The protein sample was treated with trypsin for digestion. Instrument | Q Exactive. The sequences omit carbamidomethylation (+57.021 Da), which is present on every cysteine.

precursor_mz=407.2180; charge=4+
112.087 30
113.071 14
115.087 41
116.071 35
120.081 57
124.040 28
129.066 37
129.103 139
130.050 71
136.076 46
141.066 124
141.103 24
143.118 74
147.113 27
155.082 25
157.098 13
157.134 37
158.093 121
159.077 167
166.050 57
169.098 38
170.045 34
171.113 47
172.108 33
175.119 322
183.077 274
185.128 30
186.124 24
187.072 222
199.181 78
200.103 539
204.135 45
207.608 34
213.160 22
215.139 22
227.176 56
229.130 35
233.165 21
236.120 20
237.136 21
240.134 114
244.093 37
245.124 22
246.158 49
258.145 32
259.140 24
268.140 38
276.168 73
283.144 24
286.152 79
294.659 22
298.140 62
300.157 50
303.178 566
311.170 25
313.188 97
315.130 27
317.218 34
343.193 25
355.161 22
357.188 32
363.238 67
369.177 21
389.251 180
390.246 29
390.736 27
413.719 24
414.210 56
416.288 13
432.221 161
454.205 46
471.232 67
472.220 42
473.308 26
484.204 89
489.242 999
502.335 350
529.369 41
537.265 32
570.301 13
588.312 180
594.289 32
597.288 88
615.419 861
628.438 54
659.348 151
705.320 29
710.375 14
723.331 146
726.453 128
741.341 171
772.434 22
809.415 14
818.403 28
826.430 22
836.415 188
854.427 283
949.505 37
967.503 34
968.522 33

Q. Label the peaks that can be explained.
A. {"y5": 489.242, "y3": 303.178, "y1": 175.119, "b8": 854.427, "int(EG)": 187.072, "b8-H2O": 836.415, "y6": 588.312, "b7": 741.341, "int(EG-CO)": 159.077, "y4": 432.221, "y7": 659.348, "b7-H2O": 723.331, "int(VG-CO)": 129.103, "y1-NH3": 158.093, "b2-H2O": 240.134, "int(PAEGE)": 484.204, "int(PAEGEI)": 597.288, "y3-NH3": 286.152, "int(II-CO)": 199.181, "int(AV-CO)": 143.118, "y5-H2O": 471.232, "b6-NH3++": 298.140, "int(II)": 227.176, "y4-H2O": 414.210, "int(GEI)": 300.157, "y2": 246.158, "int(AV)": 171.113, "y5-NH3": 472.220, "b3-H2O++": 169.098, "int(GA)": 129.066, "b9-H2O": 949.505, "int(GEG)": 244.093, "int(IA-CO)": 157.134, "y2-NH3": 229.130, "y4-H2O++": 207.608, "b9": 967.503, "b6-H2O": 594.289, "b2": 258.145, "b5-H2O": 537.265, "int(IA)": 185.128, "R-NH3 immonium": 112.087, "int(GEGA)": 315.130, "int(PAEG)": 355.161, "y5++": 245.124, "a8": 826.430, "y8": 772.434, "y6++": 294.659, "y5-H2O++": 236.120, "y6-H2O": 570.301, "int(VG)": 157.098}

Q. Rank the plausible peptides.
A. EKPAEGEIIAVGEGAR
Match confidence: very high
Lower-ranked matches: none
Probable second peptide in the scan: AQLLLTR (2+, m/z 407.76): b2 200.103, y2 276.168, b3 313.188, y3 389.251, y4 502.335, y5 615.419